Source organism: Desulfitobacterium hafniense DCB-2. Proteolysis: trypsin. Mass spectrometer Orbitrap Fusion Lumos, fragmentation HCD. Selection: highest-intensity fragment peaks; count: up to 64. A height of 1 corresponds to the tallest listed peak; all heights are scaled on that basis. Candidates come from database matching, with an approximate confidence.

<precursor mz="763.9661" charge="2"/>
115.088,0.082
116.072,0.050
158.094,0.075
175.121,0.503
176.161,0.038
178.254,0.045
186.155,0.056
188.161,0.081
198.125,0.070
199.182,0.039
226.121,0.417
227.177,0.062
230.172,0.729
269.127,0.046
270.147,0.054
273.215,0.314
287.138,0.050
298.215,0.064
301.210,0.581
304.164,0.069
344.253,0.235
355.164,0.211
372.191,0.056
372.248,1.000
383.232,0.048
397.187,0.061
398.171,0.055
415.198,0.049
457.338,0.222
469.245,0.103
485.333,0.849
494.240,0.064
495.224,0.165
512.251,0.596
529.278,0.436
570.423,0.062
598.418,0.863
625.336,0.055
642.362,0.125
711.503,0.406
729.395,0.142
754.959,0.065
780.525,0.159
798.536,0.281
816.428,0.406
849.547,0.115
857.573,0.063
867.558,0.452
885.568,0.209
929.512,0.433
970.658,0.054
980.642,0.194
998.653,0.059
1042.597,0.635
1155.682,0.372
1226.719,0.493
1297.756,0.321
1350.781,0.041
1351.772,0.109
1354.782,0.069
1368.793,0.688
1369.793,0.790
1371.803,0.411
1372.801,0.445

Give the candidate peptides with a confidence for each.
1. [TMT6plex]-AAILLSSLPQER	0.99

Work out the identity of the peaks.
y1-NH3 = 158.094 | y1 = 175.121 | internal PQ-CO = 198.125 | internal IL-CO = 199.182 | internal PQ = 226.121 | internal IL = 227.177 | cleaved tag = 230.172 | a1 = 273.215 | y2-NH3 = 287.138 | internal AIL = 298.215 | b1 = 301.210 | y2 = 304.164 | a2 = 344.253 | internal PQE = 355.164 | b2 = 372.248 | y3-NH3 = 415.198 | a3 = 457.338 | b3 = 485.333 | y4-NH3 = 512.251 | y4 = 529.278 | a4 = 570.423 | b4 = 598.418 | y5-NH3 = 625.336 | y5 = 642.362 | b5 = 711.503 | y6 = 729.395 | precursor-H2O++ = 754.959 | b6-H2O = 780.525 | b6 = 798.536 | y7 = 816.428 | a7 = 857.573 | b7-H2O = 867.558 | b7 = 885.568 | y8 = 929.512 | a8 = 970.658 | b8-H2O = 980.642 | b8 = 998.653 | y9 = 1042.597 | y10 = 1155.682 | y11 = 1226.719

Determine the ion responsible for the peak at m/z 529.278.
mz=529.278; ion=y4; description=the last 4 residues (PQER), charge 1+

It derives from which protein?
Flagellar motor switch protein FliG (Dhaf_4149, B8FTR5), residues 142 to 153.

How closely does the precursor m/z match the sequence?
Theoretical m/z = 763.9588, thus error = +9.5 ppm.